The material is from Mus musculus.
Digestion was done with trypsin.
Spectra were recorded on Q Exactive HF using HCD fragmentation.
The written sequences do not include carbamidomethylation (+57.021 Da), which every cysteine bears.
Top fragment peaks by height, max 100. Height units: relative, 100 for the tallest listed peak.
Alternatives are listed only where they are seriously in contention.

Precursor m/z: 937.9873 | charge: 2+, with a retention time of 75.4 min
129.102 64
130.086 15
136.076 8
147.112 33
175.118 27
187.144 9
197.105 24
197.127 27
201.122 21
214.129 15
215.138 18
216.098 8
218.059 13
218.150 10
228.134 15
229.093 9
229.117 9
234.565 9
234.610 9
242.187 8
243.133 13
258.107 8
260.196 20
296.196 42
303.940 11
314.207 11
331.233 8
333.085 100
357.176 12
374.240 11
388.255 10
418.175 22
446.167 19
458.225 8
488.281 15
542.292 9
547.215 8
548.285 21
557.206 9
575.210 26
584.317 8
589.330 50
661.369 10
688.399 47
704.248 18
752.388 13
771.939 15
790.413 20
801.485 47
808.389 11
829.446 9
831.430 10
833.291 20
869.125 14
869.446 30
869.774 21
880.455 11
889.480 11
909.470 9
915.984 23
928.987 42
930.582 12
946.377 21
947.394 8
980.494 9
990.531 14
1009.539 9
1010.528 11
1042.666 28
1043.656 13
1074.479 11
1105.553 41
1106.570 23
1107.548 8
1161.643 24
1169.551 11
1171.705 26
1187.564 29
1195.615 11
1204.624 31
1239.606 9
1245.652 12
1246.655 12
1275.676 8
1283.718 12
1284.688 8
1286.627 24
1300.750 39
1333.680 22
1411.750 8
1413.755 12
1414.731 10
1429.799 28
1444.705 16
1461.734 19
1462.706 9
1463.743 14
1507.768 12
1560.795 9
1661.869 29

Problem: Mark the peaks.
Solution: {"y1 +K": 147.112, "y2 +L": 260.196, "y3 +N": 374.240, "y4 +N": 488.281, "y5 +T": 589.330, "y6 +V": 688.399, "y7 +I": 801.485, "y9 +LK": 1042.666, "y10 +E": 1171.705, "y11 +E": 1300.750, "y12 +E": 1429.799, "y13 2+ +L": 771.939, "y14 2+ +D": 829.446, "b2 +CG": 218.059, "b3 +D": 333.085, "b4 +L": 446.167, "b5 +E": 575.210, "b6 +E": 704.248, "b7 +E": 833.291, "b8 +L": 946.377, "b9 +K": 1074.479, "b10 +I": 1187.564, "b11 +V": 1286.627, "b14 2+ +TNN": 808.389, "y1-H2O": 129.102, "y1-NH3": 130.086, "y2-H2O": 242.187, "y11-NH3": 1283.718, "b5-H2O": 557.206, "b10-H2O": 1169.551, "a4": 418.175, "a5": 547.215, "parent-H2O 2+": 928.987, "int VT": 201.122, "int TN": 216.098, "int NL": 228.134, "int NN": 229.093, "int DL": 229.117, "int LE": 243.133}

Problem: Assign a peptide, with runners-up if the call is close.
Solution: CGDLEEELKIVTNNLK (0.90)
Probable second peptide in the scan: ITVVQEVDTVEICGALK, 2+, precursor 937.50. Ions: b2 215.138, b3 314.207, y3 331.233, y4 388.255, y5 548.285, y6 661.369, y7 790.413, y8 889.480, y9 990.531, y10 1105.553, y11 1204.624, y14 1560.795